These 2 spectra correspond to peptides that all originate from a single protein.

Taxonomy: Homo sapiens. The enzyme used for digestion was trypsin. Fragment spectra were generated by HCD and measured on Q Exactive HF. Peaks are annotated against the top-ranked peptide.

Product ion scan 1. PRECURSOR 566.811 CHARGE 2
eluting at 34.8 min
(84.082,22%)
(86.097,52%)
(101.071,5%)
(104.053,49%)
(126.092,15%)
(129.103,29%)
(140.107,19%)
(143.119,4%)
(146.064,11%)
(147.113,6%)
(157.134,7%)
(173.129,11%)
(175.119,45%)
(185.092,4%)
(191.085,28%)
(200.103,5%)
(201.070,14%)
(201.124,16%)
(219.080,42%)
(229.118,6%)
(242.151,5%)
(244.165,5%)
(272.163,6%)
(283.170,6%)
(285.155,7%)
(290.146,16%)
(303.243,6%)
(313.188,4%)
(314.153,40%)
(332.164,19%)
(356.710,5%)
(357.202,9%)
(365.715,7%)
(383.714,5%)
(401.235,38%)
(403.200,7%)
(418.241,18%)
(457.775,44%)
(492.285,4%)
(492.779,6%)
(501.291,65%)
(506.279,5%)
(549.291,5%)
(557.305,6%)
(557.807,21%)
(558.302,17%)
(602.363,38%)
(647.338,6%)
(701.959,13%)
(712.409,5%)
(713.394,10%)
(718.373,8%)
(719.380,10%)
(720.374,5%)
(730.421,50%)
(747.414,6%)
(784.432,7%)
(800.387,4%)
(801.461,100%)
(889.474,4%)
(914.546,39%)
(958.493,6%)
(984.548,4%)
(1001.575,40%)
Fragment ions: 175.119 y1 +R; 290.146 y2 +D; 418.241 y3 +K; 602.363 y4 +K[+56.0262]; 730.421 y5 +Q; 365.715 y5(2+); 801.461 y6 +A; 401.235 y6(2+); 914.546 y7 +L; 457.775 y7(2+); 1001.575 y8 +S; 501.291 y8(2+); 219.080 b2 +MS; 332.164 b3 +L; 403.200 b4 +A; 712.409 y5-H2O; 713.394 y5-NH3; 356.710 y5-H2O(2+); 357.202 y5-NH3(2+); 784.432 y6-NH3; 984.548 y8-NH3; 492.285 y8-H2O(2+); 492.779 y8-NH3(2+); 201.070 b2-H2O; 314.153 b3-H2O; 191.085 a2; 557.807 p-H2O(2+); 558.302 p-NH3(2+); 173.129 int(SL-CO); 200.103 int(AQ); 201.124 int(SL); 272.163 int(SLA); 313.188 int(QK[+56.0262]); 84.082 Imm-K-NH3; 86.097 Imm-L/I; 101.071 Imm-Q; 104.053 Imm-M
Likeliest peptide: MSLAQK[+56.0262]KDR
Reliability: 85%

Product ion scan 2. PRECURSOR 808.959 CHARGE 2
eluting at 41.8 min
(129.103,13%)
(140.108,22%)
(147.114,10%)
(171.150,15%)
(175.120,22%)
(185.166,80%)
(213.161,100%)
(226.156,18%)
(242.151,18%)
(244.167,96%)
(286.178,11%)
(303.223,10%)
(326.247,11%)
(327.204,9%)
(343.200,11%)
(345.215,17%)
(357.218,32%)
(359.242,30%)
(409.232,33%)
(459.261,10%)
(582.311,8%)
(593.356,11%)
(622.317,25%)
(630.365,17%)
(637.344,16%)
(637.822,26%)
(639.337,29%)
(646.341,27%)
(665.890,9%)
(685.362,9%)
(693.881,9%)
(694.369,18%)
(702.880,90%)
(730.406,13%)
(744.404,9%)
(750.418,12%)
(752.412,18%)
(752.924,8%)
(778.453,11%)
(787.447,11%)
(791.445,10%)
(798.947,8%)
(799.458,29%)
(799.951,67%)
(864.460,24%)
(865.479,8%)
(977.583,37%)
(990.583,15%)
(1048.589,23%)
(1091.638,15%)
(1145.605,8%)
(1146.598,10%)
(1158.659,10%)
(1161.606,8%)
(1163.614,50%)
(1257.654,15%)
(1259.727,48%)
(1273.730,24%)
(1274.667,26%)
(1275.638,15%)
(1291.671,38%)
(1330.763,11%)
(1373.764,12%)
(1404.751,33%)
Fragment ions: 147.114 y1 +K; 244.167 y2 +P; 345.215 y3 +T; 459.261 y4 +N; 622.317 y5 +Y; 750.418 y6 +K; 864.460 y7 +N; 1048.589 y8 +K[+56.0262]; 1163.614 y9 +D; 582.311 y9(2+); 1291.671 y10 +Q; 646.341 y10(2+); 1404.751 y11 +I; 702.880 y11(2+); 752.412 y12(2+) +V; 213.161 b2 +LV; 326.247 b3 +I; 1158.659 b9; 1373.764 b11 +NT; 129.103 y1-H2O; 226.156 y2-H2O; 327.204 y3-H2O; 1145.605 y9-H2O; 1146.598 y9-NH3; 637.344 y10-H2O(2+); 637.822 y10-NH3(2+); 693.881 y11-H2O(2+); 694.369 y11-NH3(2+); 977.583 b8-H2O; 185.166 a2; 799.951 p-H2O(2+); 242.151 int(IQ)
Likeliest peptide: LVIQDK[+56.0262]NKYNTPK
Reliability: 90%

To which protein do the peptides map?
Large ribosomal subunit protein uL18 (RPL5, P46777).

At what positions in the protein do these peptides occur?
LVIQDKNKYNTPK (36-48), MSLAQKKDR (271-279).

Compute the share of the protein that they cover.
7% (22 of 297 residues).